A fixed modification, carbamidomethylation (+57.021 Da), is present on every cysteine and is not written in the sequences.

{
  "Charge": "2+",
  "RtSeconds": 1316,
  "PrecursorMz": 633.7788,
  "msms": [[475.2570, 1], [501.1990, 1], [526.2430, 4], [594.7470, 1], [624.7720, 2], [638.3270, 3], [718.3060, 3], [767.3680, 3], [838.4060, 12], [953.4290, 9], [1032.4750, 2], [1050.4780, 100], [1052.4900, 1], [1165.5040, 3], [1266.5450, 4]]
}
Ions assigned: 475.2570 y4 | 624.7720 parent-H2O 2+ | 638.3270 y5 | 767.3680 y6 | 838.4060 y7 | 953.4290 y8 | 1032.4750 y9-H2O | 1050.4780 y9 | 1165.5040 y10
Best candidate: TDPDAEYAAWK
Chance of being right: 99%
Also possible: none
PTMs: none | Cleavages seen: 7 of 10

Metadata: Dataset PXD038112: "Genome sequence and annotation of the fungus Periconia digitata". Biological source: Periconia digitata. Recorded for this sample: strain: Y3 (CNCM I-4278); material: mycelium. The peptides come from proteins digested with trypsin. Measurements were performed with timsTOF Pro as the instrument.